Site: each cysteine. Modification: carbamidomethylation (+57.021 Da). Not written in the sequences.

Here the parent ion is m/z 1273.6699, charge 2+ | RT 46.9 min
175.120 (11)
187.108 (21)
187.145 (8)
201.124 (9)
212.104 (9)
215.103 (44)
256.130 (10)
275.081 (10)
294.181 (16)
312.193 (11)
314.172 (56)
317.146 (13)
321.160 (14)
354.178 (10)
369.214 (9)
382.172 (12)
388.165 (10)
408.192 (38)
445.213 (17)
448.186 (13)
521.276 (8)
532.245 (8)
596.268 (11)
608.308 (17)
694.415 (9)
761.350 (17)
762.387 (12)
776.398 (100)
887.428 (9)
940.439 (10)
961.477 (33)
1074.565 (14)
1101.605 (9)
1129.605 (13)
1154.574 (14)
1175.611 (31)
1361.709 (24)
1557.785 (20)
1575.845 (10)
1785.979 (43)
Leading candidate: DVVMTQTPLTLSVTIGQPASISCK
ID confidence: 40%
Precursor neutral mass: 2545.325 Da
Marked peaks:
762.387 y7
215.103 b2
314.172 b3
445.213 b4
187.108 a2

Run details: The peptides result from digestion with trypsin. Recorded on Q Exactive.